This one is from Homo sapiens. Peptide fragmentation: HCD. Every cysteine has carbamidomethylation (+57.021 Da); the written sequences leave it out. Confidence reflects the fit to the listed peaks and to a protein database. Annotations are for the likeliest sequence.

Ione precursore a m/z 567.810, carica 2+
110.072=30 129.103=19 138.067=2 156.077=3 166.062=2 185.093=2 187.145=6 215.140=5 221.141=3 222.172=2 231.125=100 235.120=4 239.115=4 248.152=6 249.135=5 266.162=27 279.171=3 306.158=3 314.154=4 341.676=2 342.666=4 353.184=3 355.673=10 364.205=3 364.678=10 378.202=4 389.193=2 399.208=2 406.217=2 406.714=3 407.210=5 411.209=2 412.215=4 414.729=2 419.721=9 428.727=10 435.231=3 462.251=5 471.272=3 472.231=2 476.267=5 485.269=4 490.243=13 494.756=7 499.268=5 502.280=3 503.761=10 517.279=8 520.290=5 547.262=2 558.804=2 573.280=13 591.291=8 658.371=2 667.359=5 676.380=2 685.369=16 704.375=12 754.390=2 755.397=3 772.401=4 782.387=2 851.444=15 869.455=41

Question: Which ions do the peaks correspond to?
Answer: 279.171 y2; 517.279 y4; 685.369 y6; 772.401 y7; 869.455 y8; 435.231 y8^2; 503.761 y9^2; 266.162 b2; 755.397 b7; 378.202 b7^2; 428.727 b8^2; 485.269 b9^2; 499.268 y4-H2O; 667.359 y6-H2O; 754.390 y7-H2O; 851.444 y8-H2O; 494.756 y9-H2O^2; 248.152 b2-H2O; 249.135 b2-NH3; 419.721 b8-H2O^2; 476.267 b9-H2O^2; 558.804 parent-H2O^2; 185.093 int(PS); 187.145 int(TL-CO); 215.140 int(TL); 235.120 int(HP); 239.115 int(HT); 306.158 int(PAH); 353.184 int(PSPA); 490.243 int(PSPAH); 520.290 int(PAHTL); 591.291 int(PSPAHT); 110.072 H immonium

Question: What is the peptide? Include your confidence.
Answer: KHPSPAHTLF (firm)

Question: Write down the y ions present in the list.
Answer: y2, y4, y6, y7, y8 and y9.

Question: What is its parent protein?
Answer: Protein N-terminal asparagine amidohydrolase (NTAN1, Q96AB6), residues 277 to 286.